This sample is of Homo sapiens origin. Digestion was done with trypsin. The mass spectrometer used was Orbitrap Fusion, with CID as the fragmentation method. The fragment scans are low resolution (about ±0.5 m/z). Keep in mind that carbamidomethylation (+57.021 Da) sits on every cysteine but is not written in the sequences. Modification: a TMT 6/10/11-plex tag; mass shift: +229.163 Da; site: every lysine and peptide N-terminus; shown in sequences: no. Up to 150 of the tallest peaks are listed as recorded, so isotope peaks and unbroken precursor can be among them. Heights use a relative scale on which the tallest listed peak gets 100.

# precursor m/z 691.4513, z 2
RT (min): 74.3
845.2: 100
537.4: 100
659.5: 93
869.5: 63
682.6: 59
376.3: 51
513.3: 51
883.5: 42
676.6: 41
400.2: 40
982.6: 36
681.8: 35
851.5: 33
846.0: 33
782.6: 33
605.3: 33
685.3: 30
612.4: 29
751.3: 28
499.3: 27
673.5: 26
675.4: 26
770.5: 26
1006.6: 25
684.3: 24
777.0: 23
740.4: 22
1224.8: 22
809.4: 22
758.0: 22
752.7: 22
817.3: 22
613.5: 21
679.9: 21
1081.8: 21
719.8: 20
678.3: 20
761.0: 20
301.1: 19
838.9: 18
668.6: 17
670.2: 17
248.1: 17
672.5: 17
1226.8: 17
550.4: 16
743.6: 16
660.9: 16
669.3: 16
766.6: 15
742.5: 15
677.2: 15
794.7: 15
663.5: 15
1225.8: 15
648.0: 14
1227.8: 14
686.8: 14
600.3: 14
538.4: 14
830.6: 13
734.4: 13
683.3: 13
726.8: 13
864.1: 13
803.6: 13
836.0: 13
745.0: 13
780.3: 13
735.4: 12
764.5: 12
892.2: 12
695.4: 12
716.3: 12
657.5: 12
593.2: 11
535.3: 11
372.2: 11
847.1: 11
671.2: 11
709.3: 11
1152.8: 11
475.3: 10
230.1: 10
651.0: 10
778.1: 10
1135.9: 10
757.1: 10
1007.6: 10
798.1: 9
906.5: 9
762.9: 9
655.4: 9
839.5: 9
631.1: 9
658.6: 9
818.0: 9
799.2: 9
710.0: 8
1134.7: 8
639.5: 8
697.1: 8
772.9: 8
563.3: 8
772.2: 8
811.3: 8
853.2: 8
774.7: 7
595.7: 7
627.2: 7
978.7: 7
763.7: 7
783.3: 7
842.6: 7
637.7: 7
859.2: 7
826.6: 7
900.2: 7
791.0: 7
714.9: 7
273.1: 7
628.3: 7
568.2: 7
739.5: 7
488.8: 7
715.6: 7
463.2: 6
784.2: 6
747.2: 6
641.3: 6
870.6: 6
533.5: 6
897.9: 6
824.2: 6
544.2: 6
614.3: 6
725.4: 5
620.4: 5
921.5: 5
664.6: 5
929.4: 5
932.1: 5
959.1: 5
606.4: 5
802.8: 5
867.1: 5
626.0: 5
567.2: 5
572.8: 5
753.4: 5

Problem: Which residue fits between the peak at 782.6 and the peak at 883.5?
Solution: The gap is 100.9, which matches threonine (T), residue mass 101.0.

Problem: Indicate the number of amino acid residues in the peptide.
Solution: 9 residues.

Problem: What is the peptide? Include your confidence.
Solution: AVVTGLVHK
Conf.: 99%

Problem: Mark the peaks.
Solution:
376.3,y1
513.3,y2
612.4,y3
725.4,y4
782.6,y5
883.5,y6
982.6,y7
1081.8,y8
301.1,b1
400.2,b2
499.3,b3
600.3,b4
770.5,b6
869.5,b7
1006.6,b8
851.5,b7-18
372.2,a2
682.6,prec-18^2
870.6,b7 M+1
1007.6,b8 M+1